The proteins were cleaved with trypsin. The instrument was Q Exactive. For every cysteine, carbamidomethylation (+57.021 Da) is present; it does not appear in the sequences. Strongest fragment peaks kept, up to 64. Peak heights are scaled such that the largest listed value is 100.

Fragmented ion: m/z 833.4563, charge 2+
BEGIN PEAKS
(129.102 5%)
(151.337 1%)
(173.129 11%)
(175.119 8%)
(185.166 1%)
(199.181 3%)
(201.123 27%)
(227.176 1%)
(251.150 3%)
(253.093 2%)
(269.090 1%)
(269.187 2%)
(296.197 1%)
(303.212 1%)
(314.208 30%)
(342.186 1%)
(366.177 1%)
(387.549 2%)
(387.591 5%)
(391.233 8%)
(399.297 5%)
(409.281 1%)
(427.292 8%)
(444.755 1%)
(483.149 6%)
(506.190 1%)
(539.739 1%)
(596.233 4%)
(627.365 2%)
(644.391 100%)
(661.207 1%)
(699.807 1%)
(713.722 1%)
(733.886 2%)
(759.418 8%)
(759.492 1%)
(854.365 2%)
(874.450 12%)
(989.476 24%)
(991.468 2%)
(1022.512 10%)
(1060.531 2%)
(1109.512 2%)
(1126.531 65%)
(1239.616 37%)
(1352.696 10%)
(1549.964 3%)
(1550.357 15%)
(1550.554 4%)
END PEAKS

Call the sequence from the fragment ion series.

The precursor ion at m/z 833.4563 carries charge 2+, so its neutral mass is 1664.898 Da.

y series read C-terminus first; origin at water plus a proton (19.018):
y1 175.119: +156.101 = R
y2 303.212: +128.093 = K
y(n) 644.391: +341.179 = a gap (residues unknown)
y(n) 759.418: +115.027 = D
y(n) 874.450: +115.032 = D
y(n) 989.476: +115.026 = D
y(n) 1126.531: +137.055 = H
y(n) 1239.616: +113.085 = L/I
y(n) 1352.696: +113.080 = L/I
From the last y ion to the intact peptide (MH+): 313.21 = a gap (residues unknown)

The b series is read from the N-terminus and starts from a proton (1.007):
b2 201.123: +200.116 = perhaps L/I + S, or T + V (order unknown)
b3 314.208: +113.085 = L/I
b4 427.292: +113.084 = L/I
b(n) 1022.512: +595.220 = a gap (residues unknown)

So far the sequence reads {200.116}LLLHDDD{341.179}KR, with masses in place of the unread parts. Any L could be I.

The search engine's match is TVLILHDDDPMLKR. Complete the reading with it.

TV accounts for the 200.116 gap (calc. 200.116).
PML accounts for the 341.179 gap (calc. 341.177).
Total: 1664.892 Da calculated, 1664.898 Da from the precursor.

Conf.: 99%
Interpreted peaks: 175.119 (y1), 303.212 (y2), 644.391 (y5), 759.418 (y6), 874.450 (y7), 989.476 (y8), 1126.531 (y9), 1239.616 (y10), 1352.696 (y11), 201.123 (b2), 314.208 (b3), 427.292 (b4), 1022.512 (b9), 627.365 (y5-NH3), 1109.512 (y9-NH3), 296.197 (b3-H2O), 409.281 (b4-H2O), 173.129 (a2), 399.297 (a4), 199.181 (internal-LI-CO), 227.176 (internal-LI), 251.150 (internal-LH), 253.093 (internal-HD), 342.186 (internal-PML), 366.177 (internal-LHD), 483.149 (internal-HDDD)